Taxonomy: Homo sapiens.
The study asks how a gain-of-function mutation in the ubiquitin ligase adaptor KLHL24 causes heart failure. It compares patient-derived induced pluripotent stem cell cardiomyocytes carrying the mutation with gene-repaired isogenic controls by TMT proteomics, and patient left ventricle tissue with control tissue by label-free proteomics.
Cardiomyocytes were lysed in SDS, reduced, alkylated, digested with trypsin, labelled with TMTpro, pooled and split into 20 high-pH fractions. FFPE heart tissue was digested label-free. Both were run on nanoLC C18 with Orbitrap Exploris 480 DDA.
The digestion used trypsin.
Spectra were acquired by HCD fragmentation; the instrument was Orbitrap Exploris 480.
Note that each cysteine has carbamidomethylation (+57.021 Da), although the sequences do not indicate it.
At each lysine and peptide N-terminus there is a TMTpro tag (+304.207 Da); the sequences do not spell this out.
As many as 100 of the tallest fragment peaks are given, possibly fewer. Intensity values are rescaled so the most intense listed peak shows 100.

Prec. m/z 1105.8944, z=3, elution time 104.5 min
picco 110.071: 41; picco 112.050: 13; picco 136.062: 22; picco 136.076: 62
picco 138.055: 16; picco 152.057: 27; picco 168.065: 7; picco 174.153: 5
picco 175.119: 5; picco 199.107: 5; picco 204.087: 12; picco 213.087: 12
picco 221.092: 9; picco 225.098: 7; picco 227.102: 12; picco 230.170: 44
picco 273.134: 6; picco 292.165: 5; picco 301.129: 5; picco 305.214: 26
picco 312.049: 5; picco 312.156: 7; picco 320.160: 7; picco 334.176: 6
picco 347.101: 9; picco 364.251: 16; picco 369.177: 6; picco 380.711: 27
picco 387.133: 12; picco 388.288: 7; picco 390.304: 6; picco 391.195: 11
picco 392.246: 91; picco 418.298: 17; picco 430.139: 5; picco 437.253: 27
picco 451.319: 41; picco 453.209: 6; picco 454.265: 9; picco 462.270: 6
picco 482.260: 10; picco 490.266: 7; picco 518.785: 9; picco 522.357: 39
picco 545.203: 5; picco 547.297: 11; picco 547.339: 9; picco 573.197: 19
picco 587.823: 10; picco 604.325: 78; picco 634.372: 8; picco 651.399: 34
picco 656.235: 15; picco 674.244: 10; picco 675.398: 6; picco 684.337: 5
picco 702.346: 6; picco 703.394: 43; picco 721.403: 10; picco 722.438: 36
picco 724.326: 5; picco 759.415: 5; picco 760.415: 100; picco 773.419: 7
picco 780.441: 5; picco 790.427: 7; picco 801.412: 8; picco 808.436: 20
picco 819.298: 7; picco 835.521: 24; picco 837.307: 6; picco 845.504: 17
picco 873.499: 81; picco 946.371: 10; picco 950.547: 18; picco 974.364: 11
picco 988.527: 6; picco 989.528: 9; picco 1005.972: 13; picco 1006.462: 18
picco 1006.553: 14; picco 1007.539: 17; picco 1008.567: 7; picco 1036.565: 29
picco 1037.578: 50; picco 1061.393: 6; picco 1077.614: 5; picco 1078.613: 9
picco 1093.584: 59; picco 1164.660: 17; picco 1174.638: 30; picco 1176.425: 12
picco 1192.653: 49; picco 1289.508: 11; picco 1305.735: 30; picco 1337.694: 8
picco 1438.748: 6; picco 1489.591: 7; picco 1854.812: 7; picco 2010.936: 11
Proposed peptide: SPDVGLYGVIPECGETYHSDLAEAK
Probability correct: 0.99
Mods: only the fixed ones | Theoretical neutral mass: 3314.6626 Da | Precursor mass error: -0.4 ppm | Matched intensity: 69% | Protein match: Ras GTPase-activating-like protein IQGAP1 (IQGAP1, P46940) | Species: Homo sapiens | Order not shown by the fragments: P2-D3, P11-E15
Matched peaks: 110.07: imm H | 136.08: imm Y | 199.11: int PE-CO | 213.09: int PD | 221.09: int YG | 225.10: int HS | 227.10: int PE | 273.13: int YH-CO | 301.13: int YH | 305.21: intact tag | 312.16: int PDV | 320.16: int YGV | 334.18: int GLY | 347.10: int ECG | 364.25: a1+ | 369.18: int PDVG | 387.13: int PEC | 391.20: int GLYG | 392.25: b1+ | 451.32: y1+ | 453.21: int HSDL | 482.26: int PDVGL | 522.36: y2+ | 573.20: int PECGE | 587.82: y8++ | 604.33: b3+ | 634.37: y3-NH3+ | 651.40: y3+ | 674.24: int PECGET | 675.40: a4+ | 703.39: b4+ | 722.44: y4+ | 760.42: b5+ | 835.52: y5+ | 845.50: a6+ | 873.50: b6+ | 950.55: y6+ | 1005.97: y15++ | 1008.57: a7+ | 1036.57: b7+ | 1037.58: y7+ | 1093.58: b8+ | 1164.66: a9+ | 1174.64: y8+ | 1192.65: b9+ | 1305.74: b10+ | 1337.69: y9+ | 1438.75: y10+ | 2010.94: y15+